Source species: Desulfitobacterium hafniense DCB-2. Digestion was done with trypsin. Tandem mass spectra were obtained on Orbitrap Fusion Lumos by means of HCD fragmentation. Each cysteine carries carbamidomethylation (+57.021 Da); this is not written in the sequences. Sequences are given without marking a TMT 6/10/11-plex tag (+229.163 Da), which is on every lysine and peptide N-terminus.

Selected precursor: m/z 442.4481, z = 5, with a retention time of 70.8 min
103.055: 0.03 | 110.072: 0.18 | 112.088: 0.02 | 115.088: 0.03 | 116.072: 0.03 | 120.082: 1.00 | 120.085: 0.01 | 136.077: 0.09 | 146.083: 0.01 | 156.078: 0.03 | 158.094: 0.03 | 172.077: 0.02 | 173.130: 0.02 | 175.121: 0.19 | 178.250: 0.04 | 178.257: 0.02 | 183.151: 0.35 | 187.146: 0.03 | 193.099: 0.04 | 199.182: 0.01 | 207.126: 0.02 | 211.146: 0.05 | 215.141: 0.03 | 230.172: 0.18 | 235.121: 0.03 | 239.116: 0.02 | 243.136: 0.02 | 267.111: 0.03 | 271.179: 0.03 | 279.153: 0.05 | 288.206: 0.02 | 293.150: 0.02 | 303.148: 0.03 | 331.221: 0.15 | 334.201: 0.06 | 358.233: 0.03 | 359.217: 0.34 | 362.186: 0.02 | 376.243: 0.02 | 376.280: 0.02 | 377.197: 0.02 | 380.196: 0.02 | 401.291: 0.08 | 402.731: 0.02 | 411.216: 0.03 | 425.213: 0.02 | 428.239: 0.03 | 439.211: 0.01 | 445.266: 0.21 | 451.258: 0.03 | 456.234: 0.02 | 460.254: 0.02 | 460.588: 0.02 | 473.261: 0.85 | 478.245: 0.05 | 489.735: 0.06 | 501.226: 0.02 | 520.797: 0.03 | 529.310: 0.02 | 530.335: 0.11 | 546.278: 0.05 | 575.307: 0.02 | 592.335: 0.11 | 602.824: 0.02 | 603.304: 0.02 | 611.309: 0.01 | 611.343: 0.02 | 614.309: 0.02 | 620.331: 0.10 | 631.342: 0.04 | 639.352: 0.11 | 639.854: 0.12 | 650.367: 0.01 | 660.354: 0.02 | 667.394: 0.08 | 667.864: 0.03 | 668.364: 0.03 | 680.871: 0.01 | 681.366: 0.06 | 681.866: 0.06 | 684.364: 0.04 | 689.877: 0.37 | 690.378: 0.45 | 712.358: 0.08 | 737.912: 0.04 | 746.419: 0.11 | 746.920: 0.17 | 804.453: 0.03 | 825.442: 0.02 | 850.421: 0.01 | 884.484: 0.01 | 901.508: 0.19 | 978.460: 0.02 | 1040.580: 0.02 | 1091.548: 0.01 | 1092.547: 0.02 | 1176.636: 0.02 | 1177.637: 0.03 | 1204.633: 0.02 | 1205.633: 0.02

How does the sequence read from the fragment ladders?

The precursor ion (m/z 442.4481, charge 5+) has a neutral mass of 2207.204 Da.

y series, read from the C-terminus, beginning at water plus a proton (19.018):
y1 175.121: +156.103 = R
y2 288.206: +113.085 = L/I
y3 401.291: +113.085 = L/I
y4 530.335: +129.044 = E
y5 667.394: +137.059 = H
y6 804.453: +137.059 = H
y7 901.508: +97.055 = P
From the final y ion to the full peptide (MH+): 1306.70 = residues not identified by this step

Take a proton (1.007) as the start and read the b series from the N-terminus:
b1 359.217: +358.210 = E with the terminal +229.16
b2 473.261: +114.044 = N
b3 620.331: +147.070 = F

The complement of y 901.508 lies 687.38 from b 620.331: residues not identified by this step

Together the steps give ENF<687.38>PHHELLR, with each open stretch written as its mass. L = Leu or Ile.

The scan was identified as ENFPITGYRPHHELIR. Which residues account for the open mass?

Gap 687.38 -> PITGYR (687.370)
The peptide's calculated mass is 2207.180 Da.

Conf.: 99%
Fragment assignments: 110.072: H immonium, 112.088: R-NH3 immonium, 120.082: F immonium, 136.077: Y immonium, 158.094: y1-NH3, 175.121: y1, 183.151: internal PI-CO, 187.146: internal IT-CO, 207.126: internal PH-CO, 211.146: internal PI, 215.141: internal IT, 230.172: tag ion, 235.121: internal PH, 239.116: internal HE-CO, 243.136: internal EL, 267.111: internal HE, 271.179: y2-NH3, 288.206: y2, 331.221: a1, 334.201: y5²⁺, 359.217: b1, 362.186: internal HEL-H2O, 377.197: internal GYR, 380.196: internal HEL, 401.291: y3, 402.731: y6²⁺, 445.266: a2, 451.258: y7²⁺, 456.234: b2-NH3, 460.254: y11³⁺, 460.588: y11³⁺ M+1, 473.261: b2, 478.245: internal TGYR, 501.226: internal PHHE, 520.797: y8-NH3²⁺, 529.310: y8²⁺, 530.335: y4, 592.335: a3, 614.309: internal PHHEL, 620.331: b3, 639.352: y10²⁺, 639.854: y10²⁺ M+1, 650.367: y5-NH3, 667.394: y5, 680.871: y11-H2O²⁺, 681.366: y11-NH3²⁺, 681.866: y11-NH3²⁺ M+1, 689.877: y11²⁺, 690.378: y11²⁺ M+1, 737.912: y12-NH3²⁺, 746.419: y12²⁺, 746.920: y12²⁺ M+1, 804.453: y6, 884.484: y7-NH3, 901.508: y7, 1040.580: y8-NH3